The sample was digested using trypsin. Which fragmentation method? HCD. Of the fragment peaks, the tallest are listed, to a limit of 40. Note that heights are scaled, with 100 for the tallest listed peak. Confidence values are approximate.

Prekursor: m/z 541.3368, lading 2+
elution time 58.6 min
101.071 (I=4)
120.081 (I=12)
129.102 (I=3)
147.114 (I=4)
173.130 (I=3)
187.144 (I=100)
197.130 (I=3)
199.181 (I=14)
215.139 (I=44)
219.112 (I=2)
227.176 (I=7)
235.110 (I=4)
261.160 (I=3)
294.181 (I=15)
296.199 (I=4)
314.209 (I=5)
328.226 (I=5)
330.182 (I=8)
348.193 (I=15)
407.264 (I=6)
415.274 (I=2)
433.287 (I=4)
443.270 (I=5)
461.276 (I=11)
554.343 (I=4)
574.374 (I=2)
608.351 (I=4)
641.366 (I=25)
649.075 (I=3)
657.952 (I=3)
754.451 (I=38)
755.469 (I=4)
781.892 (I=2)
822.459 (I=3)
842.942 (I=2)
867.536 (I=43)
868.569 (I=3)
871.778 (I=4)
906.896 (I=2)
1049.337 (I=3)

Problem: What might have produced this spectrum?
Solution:
1) TLIISFLFK, confident

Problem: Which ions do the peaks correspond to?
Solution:
* 120.081 = F immonium
* 129.102 = y1-H2O+
* 147.114 = y1+
* 187.144 = a2+
* 197.130 = b2-H2O+
* 199.181 = int(LI-CO)
* 215.139 = b2+
* 227.176 = int(LI)
* 235.110 = int(SF)
* 261.160 = int(FL)
* 294.181 = y2+
* 296.199 = int(IIS-H2O)
* 314.209 = int(IIS)
* 328.226 = b3+
* 330.182 = int(ISF-H2O)
* 348.193 = int(ISF)
* 407.264 = y3+
* 461.276 = int(IISF)
* 641.366 = y5+
* 754.451 = y6+
* 867.536 = y7+

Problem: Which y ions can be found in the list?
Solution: y1, y2, y3, y5, y6 and y7.

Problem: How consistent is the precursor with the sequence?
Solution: That is an error of +0.7 ppm, since the calculated m/z is 541.3364.